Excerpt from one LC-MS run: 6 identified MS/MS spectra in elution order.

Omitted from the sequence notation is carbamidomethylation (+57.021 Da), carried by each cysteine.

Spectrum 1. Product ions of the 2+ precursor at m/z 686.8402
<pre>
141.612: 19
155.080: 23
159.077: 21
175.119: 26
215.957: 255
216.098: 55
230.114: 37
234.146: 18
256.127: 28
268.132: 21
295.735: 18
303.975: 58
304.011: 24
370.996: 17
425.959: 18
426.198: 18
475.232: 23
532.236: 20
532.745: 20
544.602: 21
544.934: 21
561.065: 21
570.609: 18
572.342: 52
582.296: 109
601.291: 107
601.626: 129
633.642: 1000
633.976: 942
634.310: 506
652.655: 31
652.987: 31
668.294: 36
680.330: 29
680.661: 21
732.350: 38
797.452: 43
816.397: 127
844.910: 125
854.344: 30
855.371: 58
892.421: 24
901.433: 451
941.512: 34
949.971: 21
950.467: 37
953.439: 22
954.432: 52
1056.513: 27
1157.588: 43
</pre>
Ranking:
- SQTDSGPGAPVAASK - 90%
Formula: C56H93N17O23
Precursor error: +2.1 ppm
From protein: Diacylglycerol kinase (DGKH, A0AAA9SZX0)
Protein's organism: Bos taurus
Fragment annotation: 634.310 (y14-H2O^2), 216.098 (b2), 572.342 (y6), 797.452 (y9), 1157.588 (y13), 941.512 (y11), 234.146 (y2)

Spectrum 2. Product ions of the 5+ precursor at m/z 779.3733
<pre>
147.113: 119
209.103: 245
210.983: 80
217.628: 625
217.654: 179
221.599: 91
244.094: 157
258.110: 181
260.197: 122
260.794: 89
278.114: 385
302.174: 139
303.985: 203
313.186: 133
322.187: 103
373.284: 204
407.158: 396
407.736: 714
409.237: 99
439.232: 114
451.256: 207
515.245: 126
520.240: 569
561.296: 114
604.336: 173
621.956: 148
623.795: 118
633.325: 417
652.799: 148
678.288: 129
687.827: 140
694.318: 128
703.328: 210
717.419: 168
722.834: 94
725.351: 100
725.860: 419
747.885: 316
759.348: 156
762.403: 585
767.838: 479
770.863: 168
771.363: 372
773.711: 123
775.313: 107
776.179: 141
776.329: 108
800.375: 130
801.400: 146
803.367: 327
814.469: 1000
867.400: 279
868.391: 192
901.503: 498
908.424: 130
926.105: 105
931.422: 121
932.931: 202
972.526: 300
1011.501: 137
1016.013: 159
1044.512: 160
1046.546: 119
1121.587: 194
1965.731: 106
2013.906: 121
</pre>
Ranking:
- AHISPSHETQTDTEAQESTATKPSGEAEASPLSEAAVK - 90%
Formula: C161H258N46O66
Precursor error: +1.4 ppm
From protein: Ankyrin 2 (ANK2, A0AAA9T728)
Protein's organism: Bos taurus
Fragment annotation: 814.469 (y8), 407.736 (y8^2), 901.503 (y9), 767.838 (b14^2), 803.367 (b15^2), 972.526 (y10), 867.400 (b16^2), 209.103 (b2), 703.328 (b13^2), 451.256 (y9^2), 258.110 (internal GEA), 604.336 (y6), 717.419 (y7), 1016.013 (y21^2), 652.799 (b12^2), 313.186 (internal KPS), 694.318 (b13-H2O^2), 931.422 (b27^3), 147.113 (y1), 322.187 (b3)

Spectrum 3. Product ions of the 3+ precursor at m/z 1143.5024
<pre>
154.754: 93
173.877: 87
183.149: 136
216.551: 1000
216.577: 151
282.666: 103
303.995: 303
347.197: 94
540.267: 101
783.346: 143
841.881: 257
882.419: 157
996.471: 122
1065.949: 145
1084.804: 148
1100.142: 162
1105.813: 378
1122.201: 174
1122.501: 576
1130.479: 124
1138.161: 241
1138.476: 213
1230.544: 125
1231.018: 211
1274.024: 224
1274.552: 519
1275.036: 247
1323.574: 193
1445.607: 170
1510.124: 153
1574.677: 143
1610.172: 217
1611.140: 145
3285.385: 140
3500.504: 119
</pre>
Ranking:
- IPAEENEVSSLEADM[Oxidation]DCQNQRPPENPDAEK - 90%
Formula: C138H218N40O58S2
Precursor error: +2.1 ppm
From protein: Heat shock protein 105 kDa (HSPH1, Q0IIM3)
Protein's organism: Bos taurus
Fragment annotation: 1105.813 (y29^3), 841.881 (y14^2), 1274.024 (y22^2), 1323.574 (y23^2), 882.419 (b8), 1065.949 (y18^2), 783.346 (b7), 183.149 (a2), 1230.544 (y21^2), 1130.479 (y19^2), 996.471 (y9), 540.267 (b5), 347.197 (y3)

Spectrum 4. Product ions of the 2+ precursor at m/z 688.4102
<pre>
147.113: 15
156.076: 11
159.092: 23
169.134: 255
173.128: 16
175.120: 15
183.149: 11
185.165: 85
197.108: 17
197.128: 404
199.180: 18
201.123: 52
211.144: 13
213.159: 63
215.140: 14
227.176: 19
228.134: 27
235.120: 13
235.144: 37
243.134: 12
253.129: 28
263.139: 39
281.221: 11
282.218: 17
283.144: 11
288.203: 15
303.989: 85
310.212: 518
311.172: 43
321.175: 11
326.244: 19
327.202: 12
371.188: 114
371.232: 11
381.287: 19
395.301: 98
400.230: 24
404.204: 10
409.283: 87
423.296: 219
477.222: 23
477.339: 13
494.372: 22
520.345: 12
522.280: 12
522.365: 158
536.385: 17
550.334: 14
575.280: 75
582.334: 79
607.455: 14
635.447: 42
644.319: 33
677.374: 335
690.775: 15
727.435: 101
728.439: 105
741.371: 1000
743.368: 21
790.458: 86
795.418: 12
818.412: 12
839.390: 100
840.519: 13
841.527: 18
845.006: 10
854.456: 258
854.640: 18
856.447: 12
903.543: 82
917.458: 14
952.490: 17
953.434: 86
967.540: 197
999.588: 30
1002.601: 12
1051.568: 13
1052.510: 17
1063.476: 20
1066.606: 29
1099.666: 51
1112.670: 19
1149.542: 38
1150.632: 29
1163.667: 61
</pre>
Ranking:
- VLPVILPPM[Oxidation]PQR - 99%
Formula: C64H110N16O15S
Precursor error: +0.1 ppm
From protein: Lutropin subunit beta (LHB, P04651)
Protein's organism: Bos taurus
Fragment annotation: 741.371 (y6), 310.212 (b3), 197.128 (internal PV), 677.374 (y6-CH4SO), 854.456 (y7), 169.134 (internal PV-CO), 423.296 (internal LPVI), 967.540 (y8), 522.365 (b5), 371.188 (y6^2), 409.283 (b4), 790.458 (y7-CH4SO), 185.165 (a2), 903.543 (y8-CH4SO), 582.334 (y10^2), 213.159 (b2), 1163.667 (y10), 1099.666 (y10-CH4SO), 635.447 (b6), 644.319 (y5), 1066.606 (y9), 400.230 (y3), 494.372 (a5), 381.287 (a4), 326.244 (internal VIL), 227.176 (internal IL), 199.180 (internal IL-CO), 282.218 (a3), 175.120 (y1), 550.334 (y10-CH4SO^2), 607.455 (a6), 211.144 (internal LP), 183.149 (internal LP-CO)

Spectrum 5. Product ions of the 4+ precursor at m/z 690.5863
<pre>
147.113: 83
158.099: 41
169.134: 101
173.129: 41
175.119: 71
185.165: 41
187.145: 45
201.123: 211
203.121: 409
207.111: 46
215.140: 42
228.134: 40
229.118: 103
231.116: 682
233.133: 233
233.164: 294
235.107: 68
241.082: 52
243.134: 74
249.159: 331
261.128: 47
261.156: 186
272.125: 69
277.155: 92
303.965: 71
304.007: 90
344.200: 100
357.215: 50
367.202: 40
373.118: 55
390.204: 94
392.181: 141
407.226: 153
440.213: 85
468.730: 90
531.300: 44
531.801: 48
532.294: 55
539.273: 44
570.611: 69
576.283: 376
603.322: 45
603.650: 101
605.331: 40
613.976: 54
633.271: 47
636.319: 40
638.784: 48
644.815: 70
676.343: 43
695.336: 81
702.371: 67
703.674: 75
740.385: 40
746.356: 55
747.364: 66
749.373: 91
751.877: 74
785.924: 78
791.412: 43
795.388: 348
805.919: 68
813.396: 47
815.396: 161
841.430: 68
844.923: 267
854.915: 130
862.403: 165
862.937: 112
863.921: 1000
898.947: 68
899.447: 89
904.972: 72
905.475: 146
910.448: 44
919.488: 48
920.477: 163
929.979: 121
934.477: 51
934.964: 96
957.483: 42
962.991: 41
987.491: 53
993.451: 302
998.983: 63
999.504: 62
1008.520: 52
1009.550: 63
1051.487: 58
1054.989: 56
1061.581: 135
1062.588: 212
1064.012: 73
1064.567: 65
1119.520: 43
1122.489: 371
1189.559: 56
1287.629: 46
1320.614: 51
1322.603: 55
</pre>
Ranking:
- YLDLEEEADTTHAFDLGQNHSILK - 90%
Formula: C121H183N31O43
Precursor error: +2.7 ppm
From protein: BAG family molecular chaperone regulator 5 (BAG5, Q2TA08)
Protein's organism: Bos taurus
Fragment annotation: 249.159 (a2), 392.181 (b3), 277.155 (b2), 899.447 (y16^2 13C), 147.113 (y1), 841.430 (y15^2), 898.947 (y16^2), 998.983 (y18^2), 1054.989 (y19-NH3^2), 934.477 (y17^2), 187.145 (y3^2), 1119.520 (y20-NH3^2), 740.385 (y13^2)
Further peaks fit a co-eluting peptide: MVIPGGIDVHTHFQMPYK (3+), giving 231.116 (b2), 344.200 (b3), 407.226 (y3), 813.396 (y6), 1287.629 (y10)

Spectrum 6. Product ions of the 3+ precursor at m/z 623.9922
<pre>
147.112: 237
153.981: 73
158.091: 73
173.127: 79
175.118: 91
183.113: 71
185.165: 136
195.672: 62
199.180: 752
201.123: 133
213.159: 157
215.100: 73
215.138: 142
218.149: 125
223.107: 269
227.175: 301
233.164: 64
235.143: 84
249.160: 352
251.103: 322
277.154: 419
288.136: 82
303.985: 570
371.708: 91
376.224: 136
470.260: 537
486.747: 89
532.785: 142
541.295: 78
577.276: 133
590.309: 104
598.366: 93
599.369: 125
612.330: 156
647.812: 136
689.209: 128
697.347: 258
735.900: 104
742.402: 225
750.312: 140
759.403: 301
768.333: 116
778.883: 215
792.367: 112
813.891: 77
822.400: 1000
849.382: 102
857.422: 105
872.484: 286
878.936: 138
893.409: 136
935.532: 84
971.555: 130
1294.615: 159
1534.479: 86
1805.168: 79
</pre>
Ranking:
- LLSYVDDESFIRDVAK - 99%
Formula: C84H132N20O28
Precursor error: +1.5 ppm
From protein: Glycogen phosphorylase, muscle form (PYGM, P79334)
Protein's organism: Bos taurus
Fragment annotation: 822.400 (y14^2), 199.180 (a2), 227.175 (b2), 697.347 (y12^2), 147.112 (y1), 778.883 (y13^2), 1294.615 (y11), 532.785 (y9^2), 878.936 (y15^2), 647.812 (y11^2), 201.123 (y2-NH3), 218.149 (y2), 590.309 (y10^2), 935.532 (y8), 813.891 (y14-NH3^2)

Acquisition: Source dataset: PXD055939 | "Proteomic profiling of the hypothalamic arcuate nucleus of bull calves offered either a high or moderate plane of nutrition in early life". Source species: Bos taurus. Recorded for this sample: material: hypothalamic arcuate nucleus. The proteins had been digested by trypsin. Spectra were recorded on Q Exactive HF using HCD fragmentation.